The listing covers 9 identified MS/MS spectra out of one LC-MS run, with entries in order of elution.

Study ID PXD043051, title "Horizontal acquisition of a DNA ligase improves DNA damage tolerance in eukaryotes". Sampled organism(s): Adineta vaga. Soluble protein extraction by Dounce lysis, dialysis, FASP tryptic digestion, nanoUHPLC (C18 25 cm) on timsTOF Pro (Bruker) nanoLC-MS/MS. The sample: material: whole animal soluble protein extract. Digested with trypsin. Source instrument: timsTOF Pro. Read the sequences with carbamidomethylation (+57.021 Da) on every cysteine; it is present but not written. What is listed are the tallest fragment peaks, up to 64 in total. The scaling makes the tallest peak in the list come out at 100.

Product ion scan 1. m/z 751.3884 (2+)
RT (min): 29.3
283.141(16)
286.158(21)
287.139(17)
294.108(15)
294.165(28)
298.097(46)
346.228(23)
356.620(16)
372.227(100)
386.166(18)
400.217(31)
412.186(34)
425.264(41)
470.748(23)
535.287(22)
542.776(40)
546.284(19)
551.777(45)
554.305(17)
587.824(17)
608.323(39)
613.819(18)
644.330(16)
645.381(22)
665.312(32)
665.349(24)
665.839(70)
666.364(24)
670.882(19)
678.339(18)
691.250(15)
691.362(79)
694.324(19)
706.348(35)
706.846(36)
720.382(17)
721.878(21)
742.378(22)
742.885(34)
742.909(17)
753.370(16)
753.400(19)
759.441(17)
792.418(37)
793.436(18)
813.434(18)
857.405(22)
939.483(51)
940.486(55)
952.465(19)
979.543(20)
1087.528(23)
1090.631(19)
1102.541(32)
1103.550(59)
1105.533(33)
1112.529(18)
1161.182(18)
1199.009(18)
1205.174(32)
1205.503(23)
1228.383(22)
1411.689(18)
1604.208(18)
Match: TANIYFTHELHR [near certain, 99%]
Mass error: +9.9 ppm
Matched intensity: 39%
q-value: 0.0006
Order not shown by the fragments: T1-A2, L10-R12
Peak labels: y3 at 425.264 | y4 at 554.305 | y5 at 691.362 | y6 at 792.418 | y7 at 939.483 | y8 at 1102.541 | y8^2+ at 551.777 | y9^2+ at 608.323 | y10^2+ at 665.349 | b3 at 287.139 | b4 at 400.217 | y8-18^2+ at 542.776 | a4 at 372.227 | precursor-18^2+ at 742.378 | int YFT at 412.186 | precursor-18^2+ iso1 at 742.885 | y7 iso1 at 940.486

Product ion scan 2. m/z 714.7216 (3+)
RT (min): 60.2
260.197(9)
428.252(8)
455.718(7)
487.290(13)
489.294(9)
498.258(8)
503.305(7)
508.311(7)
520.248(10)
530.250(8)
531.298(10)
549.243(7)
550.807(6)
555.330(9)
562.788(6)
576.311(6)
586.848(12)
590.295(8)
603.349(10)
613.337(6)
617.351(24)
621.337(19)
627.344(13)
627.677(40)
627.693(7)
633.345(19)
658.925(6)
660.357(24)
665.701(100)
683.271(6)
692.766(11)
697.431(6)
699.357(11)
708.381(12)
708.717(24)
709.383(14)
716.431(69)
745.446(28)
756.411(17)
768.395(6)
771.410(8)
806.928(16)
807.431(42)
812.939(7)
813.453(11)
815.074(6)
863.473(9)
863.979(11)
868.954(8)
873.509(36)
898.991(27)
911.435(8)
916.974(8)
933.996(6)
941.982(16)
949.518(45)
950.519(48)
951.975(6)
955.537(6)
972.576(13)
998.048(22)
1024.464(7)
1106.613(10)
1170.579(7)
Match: FPTAITHSDSLVQKVEEIK [near certain, 99%]
Mass error: +2.9 ppm
Matched intensity: 50%
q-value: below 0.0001
Order not shown by the fragments: H7-D9, S10-L11, I18-K19
Peak labels: y2 at 260.197 | y5 at 617.351 | y6 at 745.446 | y7 at 873.509 | y8 at 972.576 | y10^2+ at 586.848 | y13^2+ at 756.411 | y14^2+ at 806.928 | y15^2+ at 863.473 | y16^2+ at 898.991 | y17^2+ at 949.518 | y17^3+ at 633.345 | y18^2+ at 998.048 | y18^3+ at 665.701 | b11 at 1170.579 | b13^2+ at 699.357 | b15^2+ at 812.939 | b17^2+ at 941.982 | y7-18^2+ at 428.252 | b6-18 at 613.337 | b10-18^2+ at 520.248 | b16-17^2+ at 868.954 | precursor-18^3+ at 708.717 | int PTAITH at 621.337 | y15^2+ iso1 at 863.979

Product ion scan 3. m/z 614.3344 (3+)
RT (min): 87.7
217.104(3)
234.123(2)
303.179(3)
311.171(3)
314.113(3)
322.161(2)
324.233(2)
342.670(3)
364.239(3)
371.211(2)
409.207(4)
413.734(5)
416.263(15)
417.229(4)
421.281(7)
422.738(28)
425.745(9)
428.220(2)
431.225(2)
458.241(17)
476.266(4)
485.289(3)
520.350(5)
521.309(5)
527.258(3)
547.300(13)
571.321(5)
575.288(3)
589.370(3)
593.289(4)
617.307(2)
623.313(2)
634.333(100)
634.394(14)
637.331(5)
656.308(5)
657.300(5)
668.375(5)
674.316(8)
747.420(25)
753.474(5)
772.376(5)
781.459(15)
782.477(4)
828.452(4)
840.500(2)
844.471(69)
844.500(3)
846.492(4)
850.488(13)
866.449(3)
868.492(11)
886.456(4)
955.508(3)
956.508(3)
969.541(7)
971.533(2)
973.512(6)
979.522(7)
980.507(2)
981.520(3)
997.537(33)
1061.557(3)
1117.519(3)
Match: IPIPVNFSEPISMLQR [near certain, 99%]
Mass error: -5.6 ppm
Matched intensity: 77%
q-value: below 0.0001
Order not shown by the fragments: I1-I3, Q15-R16
Peak labels: y2 at 303.179 | y3 at 416.263 | y4 at 547.300 | y5 at 634.333 | y6 at 747.420 | y7 at 844.471 | y7^2+ at 422.738 | y8 at 973.512 | b3 at 324.233 | b4 at 421.281 | b5 at 520.350 | b6 at 634.394 | b7 at 781.459 | b8 at 868.492 | b9 at 997.537 | y5-17 at 617.307 | y7-18^2+ at 413.734 | y8-18 at 955.508 | b8-18 at 850.488 | b9-18 at 979.522 | b9-17 at 980.507 | a8 at 840.500 | a9 at 969.541 | int PVN at 311.171 | int PVNF at 458.241 | int PIPVN at 521.309 | int PIPVNF at 668.375 | int PVNFSE at 674.316 | y8-18 iso1 at 956.508

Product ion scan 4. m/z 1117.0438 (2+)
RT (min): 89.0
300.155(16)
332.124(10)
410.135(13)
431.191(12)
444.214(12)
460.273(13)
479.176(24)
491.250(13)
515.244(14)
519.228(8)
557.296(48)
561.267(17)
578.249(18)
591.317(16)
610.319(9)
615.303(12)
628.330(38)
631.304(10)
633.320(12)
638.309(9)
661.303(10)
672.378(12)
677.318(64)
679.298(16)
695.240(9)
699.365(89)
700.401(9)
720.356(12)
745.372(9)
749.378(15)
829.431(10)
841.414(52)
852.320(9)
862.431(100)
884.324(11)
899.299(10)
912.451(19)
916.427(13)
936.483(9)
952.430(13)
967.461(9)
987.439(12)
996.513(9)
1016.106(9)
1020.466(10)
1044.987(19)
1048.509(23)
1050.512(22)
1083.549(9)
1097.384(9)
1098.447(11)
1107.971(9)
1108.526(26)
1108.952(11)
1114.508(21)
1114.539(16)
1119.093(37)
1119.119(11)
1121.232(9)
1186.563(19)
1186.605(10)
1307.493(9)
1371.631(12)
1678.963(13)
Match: ALDKEAAYWAAMASYMEAIK [near certain, 99%]
Mass error: +6.1 ppm
Matched intensity: 49%
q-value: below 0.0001
Order not shown by the fragments: A1-D3, K4-E5, A11-M12, S14-Y15, E17-A18, I19-K20
Peak labels: y4 at 460.273 | y5 at 591.317 | y7 at 841.414 | y8 at 912.451 | y10 at 1114.539 | y12 at 1371.631 | y17^2+ at 967.461 | b3 at 300.155 | b5 at 557.296 | b6 at 628.330 | b7 at 699.365 | b8 at 862.431 | b9 at 1048.509 | b18^2+ at 987.439 | y12-18^2+ at 677.318 | b6-18 at 610.319 | precursor-17^2+ at 1108.526

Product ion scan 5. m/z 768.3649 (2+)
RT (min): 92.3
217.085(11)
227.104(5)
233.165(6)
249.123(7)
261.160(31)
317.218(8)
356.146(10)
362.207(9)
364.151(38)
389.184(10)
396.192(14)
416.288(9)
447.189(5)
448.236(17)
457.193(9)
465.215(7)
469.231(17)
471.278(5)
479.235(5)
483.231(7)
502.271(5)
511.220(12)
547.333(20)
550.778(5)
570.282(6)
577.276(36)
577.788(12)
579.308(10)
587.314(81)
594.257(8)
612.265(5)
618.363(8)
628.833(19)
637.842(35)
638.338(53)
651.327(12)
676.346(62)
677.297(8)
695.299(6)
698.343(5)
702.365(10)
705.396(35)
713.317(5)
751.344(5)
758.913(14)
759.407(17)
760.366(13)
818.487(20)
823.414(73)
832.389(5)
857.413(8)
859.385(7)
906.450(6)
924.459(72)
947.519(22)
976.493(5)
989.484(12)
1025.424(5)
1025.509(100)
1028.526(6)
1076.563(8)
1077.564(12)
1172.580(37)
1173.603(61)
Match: TDFFTTFVECLR [near certain, 99%]
Mass error: +1.7 ppm
Matched intensity: 44%
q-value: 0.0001
Order not shown by the fragments: T1-D2, C10-R12
Peak labels: y3 at 448.236 | y4 at 577.276 | y5 at 676.346 | y6 at 823.414 | y7 at 924.459 | y8 at 1025.509 | y9 at 1172.580 | b2 at 217.085 | b3 at 364.151 | b4 at 511.220 | b5 at 612.265 | b6 at 713.317 | y7-18 at 906.450 | y9-18^2+ at 577.788 | y10-18^2+ at 651.327 | b5-18 at 594.257 | b6-18 at 695.299 | int FT at 249.123 | int FFT at 396.192
Probable second peptide in the scan: LFTPEEISAMVLGK, charge 2, m/z 767.91; its peaks: b2 at 261.160 | y3 at 317.218 | b3 at 362.207 | y4 at 416.288 | y6 at 618.363 | y7 at 705.396 | y8 at 818.487 | y9 at 947.519 | y10 at 1076.563

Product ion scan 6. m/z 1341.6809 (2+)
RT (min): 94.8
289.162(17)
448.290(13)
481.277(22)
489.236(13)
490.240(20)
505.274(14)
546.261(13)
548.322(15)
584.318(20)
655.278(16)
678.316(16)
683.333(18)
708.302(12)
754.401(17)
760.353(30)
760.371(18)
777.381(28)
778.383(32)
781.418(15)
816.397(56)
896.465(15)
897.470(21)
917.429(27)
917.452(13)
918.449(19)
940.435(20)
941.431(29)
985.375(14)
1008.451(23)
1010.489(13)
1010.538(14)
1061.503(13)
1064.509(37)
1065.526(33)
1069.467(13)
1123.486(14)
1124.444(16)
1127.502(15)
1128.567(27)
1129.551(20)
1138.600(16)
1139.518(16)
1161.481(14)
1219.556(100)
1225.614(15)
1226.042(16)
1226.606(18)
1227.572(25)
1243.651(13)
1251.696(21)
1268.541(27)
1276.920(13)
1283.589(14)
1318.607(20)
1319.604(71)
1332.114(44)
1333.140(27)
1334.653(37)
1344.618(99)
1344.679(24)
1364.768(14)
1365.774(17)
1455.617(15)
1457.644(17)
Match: LPAQAICAALELLPVNGDNNSSWTK [very likely, 90%]
Mass error: -0.4 ppm
Matched intensity: 13%
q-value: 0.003
Order not shown by the fragments: L1-A5, I6-C7, L10-E11, P14-N16, G17-K25
Peak labels: y9 at 1008.451 | y12 at 1318.607 | b5 at 481.277 | b7 at 754.401 | b9 at 896.465 | b11 at 1138.600 | b12 at 1251.696 | b13 at 1364.768 | y21-17^2+ at 1128.567 | b13 iso1 at 1365.774

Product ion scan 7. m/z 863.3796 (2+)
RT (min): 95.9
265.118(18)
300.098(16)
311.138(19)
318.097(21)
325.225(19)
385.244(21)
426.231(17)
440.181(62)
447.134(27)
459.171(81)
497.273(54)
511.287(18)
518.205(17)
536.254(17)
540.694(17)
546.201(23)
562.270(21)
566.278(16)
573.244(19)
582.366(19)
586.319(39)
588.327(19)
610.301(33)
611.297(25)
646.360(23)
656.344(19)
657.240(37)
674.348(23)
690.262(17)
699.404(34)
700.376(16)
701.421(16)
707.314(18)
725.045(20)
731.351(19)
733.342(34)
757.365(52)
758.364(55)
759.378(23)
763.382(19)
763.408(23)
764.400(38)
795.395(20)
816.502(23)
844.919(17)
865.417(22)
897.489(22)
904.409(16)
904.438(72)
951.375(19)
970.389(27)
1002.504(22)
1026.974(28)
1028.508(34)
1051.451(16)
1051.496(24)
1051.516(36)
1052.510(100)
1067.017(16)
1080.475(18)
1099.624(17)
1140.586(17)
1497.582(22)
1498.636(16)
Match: DIDDSEFFFNAMFK [very likely, 90%]
Mass error: +3.1 ppm
Matched intensity: 23%
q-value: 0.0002
Order not shown by the fragments: D1-D4, N10-K14
Peak labels: y5 at 610.301 | y6 at 757.365 | y7 at 904.438 | y8 at 1051.516 | b4 at 459.171 | b5 at 546.201 | b6-18 at 657.240 | b8-18 at 951.375 | a5 at 518.205 | int DDSE at 447.134

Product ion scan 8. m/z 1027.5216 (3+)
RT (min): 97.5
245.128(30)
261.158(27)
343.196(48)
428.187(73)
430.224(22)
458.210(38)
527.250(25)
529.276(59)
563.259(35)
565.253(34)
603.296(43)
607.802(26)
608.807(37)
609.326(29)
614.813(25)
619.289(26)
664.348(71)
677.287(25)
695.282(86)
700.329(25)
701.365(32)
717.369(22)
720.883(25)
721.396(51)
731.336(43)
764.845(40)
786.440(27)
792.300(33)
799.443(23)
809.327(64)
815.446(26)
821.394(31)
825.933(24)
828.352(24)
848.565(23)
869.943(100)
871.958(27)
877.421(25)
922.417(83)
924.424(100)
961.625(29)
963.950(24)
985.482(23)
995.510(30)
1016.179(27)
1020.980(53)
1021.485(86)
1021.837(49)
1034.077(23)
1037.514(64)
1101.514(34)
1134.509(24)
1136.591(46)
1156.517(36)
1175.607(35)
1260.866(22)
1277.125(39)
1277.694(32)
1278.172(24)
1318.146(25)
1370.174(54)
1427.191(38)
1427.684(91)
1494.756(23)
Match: VKDWSDQEILLLLEGLEMYKDDWNK [very likely, 90%]
Mass error: +7.0 ppm
Matched intensity: 23%
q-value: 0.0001
Order not shown by the fragments: V1-K2, S5-D6, Q7-I9, L13-K20, D21-W23, N24-K25
Peak labels: y2 at 261.158 | y5 at 677.287 | y14^2+ at 877.421 | y19^2+ at 1175.607 | y23^2+ at 1427.191 | b3 at 343.196 | b4 at 529.276 | b6 at 731.336 | b9 at 1101.514 | b10^2+ at 607.802 | b11^2+ at 664.348 | b12^2+ at 720.883 | precursor-17^3+ at 1021.837 | y23^2+ iso1 at 1427.684

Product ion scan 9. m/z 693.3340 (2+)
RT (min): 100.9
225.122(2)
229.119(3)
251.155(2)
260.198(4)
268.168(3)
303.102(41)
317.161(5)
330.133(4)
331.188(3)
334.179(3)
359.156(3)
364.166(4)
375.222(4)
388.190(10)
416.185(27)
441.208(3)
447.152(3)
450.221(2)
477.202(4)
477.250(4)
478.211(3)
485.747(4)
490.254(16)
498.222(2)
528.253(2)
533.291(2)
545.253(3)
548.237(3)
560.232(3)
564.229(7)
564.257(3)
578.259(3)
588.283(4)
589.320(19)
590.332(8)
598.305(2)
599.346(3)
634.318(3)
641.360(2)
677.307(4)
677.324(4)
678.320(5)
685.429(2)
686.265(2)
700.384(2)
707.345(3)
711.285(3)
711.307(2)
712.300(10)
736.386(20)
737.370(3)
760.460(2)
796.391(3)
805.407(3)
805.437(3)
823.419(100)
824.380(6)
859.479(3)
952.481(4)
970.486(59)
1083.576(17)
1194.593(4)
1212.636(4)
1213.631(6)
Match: [+42.0106]-MELFSFVDDIK [near certain, 99%]
Mass error: -3.6 ppm
Matched intensity: 71%
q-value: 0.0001
Order not shown by the fragments: I10-K11
Peak labels: y2 at 260.198 | y3 at 375.222 | y4 at 490.254 | y5 at 589.320 | y6 at 736.386 | y7 at 823.419 | y8 at 970.486 | y8^2+ at 485.747 | y9 at 1083.576 | y10 at 1212.636 | b2 at 303.102 | b3 at 416.185 | y7-18 at 805.407 | y8-18 at 952.481 | y9-18^2+ at 533.291 | y10-18 at 1194.593 | y10-17^2+ at 598.305 | b4-18 at 545.253 | a3 at 388.190 | int DI at 229.119 | int VDD at 330.133 | int SFV at 334.179 | int FVDD at 477.202